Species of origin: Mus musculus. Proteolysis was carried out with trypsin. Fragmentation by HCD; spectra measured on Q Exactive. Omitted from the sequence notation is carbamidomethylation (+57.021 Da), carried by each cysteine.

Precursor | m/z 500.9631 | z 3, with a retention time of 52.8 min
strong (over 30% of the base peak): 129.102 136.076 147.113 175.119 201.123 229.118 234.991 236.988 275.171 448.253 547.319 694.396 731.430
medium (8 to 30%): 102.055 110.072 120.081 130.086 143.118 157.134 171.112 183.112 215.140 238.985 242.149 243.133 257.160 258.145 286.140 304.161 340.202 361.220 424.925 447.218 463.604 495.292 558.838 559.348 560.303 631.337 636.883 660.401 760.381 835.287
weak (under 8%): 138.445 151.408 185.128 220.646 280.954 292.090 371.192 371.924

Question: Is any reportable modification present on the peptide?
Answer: None.

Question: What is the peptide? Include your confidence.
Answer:
1) LDGVKEKALVSSVR [99%]

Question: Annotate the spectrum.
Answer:
102.055 → imm E
157.134 → int AL-CO
175.119 → y1
185.128 → int AL
201.123 → a2
229.118 → b2
258.145 → a3
286.140 → b3
361.220 → y3
424.925 → y12^3
448.253 → y4
495.292 → precursor-NH3^3
547.319 → y5
558.838 → y10^2
636.883 → y12^2
660.401 → y6
694.396 → y13^2
731.430 → y7